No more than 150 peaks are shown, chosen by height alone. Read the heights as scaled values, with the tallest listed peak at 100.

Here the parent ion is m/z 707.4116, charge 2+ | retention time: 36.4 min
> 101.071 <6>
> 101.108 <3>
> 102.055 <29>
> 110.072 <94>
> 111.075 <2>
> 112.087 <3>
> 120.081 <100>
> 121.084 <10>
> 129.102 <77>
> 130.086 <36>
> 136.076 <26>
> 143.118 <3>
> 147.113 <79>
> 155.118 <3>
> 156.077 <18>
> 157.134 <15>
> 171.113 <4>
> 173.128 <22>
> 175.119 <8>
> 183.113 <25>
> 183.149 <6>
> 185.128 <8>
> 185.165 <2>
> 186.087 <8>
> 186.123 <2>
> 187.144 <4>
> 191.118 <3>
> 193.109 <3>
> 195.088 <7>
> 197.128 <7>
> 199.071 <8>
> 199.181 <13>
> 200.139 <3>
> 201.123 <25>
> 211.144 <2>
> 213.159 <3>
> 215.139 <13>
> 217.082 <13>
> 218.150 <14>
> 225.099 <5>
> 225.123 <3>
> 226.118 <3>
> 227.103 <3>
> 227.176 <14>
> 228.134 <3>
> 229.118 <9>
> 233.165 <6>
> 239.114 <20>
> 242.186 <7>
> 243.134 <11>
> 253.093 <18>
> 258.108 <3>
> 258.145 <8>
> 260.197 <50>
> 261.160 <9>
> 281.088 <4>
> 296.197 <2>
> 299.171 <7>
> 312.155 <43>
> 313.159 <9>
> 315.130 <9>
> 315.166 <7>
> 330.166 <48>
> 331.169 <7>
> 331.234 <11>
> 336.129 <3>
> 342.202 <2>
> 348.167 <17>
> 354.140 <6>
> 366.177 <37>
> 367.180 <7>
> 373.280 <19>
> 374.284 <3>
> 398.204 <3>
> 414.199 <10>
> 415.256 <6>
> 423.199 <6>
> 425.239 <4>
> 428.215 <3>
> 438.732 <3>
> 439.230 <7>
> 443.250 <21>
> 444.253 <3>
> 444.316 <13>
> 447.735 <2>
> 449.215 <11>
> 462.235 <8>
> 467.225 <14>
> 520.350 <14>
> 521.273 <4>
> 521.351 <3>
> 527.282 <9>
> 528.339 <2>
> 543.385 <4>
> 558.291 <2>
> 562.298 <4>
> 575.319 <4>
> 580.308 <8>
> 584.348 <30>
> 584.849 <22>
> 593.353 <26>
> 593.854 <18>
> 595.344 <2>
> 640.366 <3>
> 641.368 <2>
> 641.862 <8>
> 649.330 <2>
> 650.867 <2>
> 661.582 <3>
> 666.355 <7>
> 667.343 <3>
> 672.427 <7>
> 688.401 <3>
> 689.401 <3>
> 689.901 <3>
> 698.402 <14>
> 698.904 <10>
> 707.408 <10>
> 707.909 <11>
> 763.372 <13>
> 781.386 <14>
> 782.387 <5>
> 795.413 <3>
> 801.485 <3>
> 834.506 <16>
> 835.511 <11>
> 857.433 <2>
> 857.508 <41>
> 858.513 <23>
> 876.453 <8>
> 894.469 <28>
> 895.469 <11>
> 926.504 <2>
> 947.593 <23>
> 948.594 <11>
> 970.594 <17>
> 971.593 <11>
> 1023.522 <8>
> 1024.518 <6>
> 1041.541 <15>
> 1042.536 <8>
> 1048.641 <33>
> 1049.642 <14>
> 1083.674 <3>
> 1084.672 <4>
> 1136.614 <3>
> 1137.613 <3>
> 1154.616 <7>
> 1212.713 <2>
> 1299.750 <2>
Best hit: LDHTLSNIFLLK
Match confidence: 0.99
Elemental formula: C66H108N16O18
Error: +4.2 ppm
Backbone bonds with an ion: 11 of 11
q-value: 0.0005
Protein: Thiamine diphosphokinase (Cthe_0577, A3DCY4)
Protein positions: 107-118
Protein's organism: Acetivibrio thermocellus
Precursor neutral mass: 1412.809 Da
Matched peaks: 101.108 imm. K, 110.072 imm. H, 111.075 imm. H isotope, 120.081 imm. F, 121.084 imm. F isotope, 129.102 y1-H2O, 130.086 y1-NH3, 147.113 y1, 187.144 internal-TL-CO, 197.128 internal-TL-H2O, 199.181 internal-LL-CO, 200.139 internal-NI-CO, 201.123 a2, 215.139 internal-TL, 225.099 internal-DH-CO, 227.176 internal-LL, 228.134 internal-NI, 229.118 b2, 233.165 internal-IF-CO, 239.114 internal-HT, 242.186 y2-H2O, 253.093 internal-DH, 260.197 y2, 261.160 internal-IF, 315.166 internal-LSN, 336.129 internal-DHT-H2O, 348.167 b3-H2O, 354.140 internal-DHT, 366.177 b3, 367.180 b3 isotope, 373.280 y3, 374.284 y3 isotope, 438.732 b8-H2O^2+, 439.230 a4, 447.735 b8^2+, 449.215 b4-H2O, 462.235 internal-SNIF, 467.225 b4, 520.350 y4, 521.273 b9^2+, 521.351 y4 isotope, 562.298 b5-H2O, 580.308 b5, 584.348 y10-H2O^2+, 584.849 y10-H2O^2+ isotope, 593.353 y10^2+, 593.854 y10^2+ isotope, 641.862 y11-H2O^2+, 649.330 b6-H2O, 650.867 y11^2+, 667.343 b6, 698.402 prec-H2O^2+, 698.904 prec-H2O^2+ isotope, 707.408 prec^2+, 707.909 prec^2+ isotope, 763.372 b7-H2O, 781.386 b7, 782.387 b7 isotope, 834.506 y7, 835.511 y7 isotope, 876.453 b8-H2O, 894.469 b8, 895.469 b8 isotope, 947.593 y8, 948.594 y8 isotope, 1023.522 b9-H2O, 1024.518 b9-H2O isotope, 1041.541 b9, 1042.536 b9 isotope, 1048.641 y9, 1049.642 y9 isotope, 1136.614 b10-H2O, 1137.613 b10-H2O isotope, 1154.616 b10

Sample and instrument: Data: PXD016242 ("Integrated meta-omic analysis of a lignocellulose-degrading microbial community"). Experimental condition: organism: SEM1b microbial consortium (Ruminiclostridium thermocellum, Coprothermobacter proteolyticus, Methanothermobacter thermautotrophicus and others); material: cells from culture; medium: spruce cellulose medium; time: 13 h. The digesting enzyme was trypsin. MS2 spectra: HCD, acquired on Q Exactive.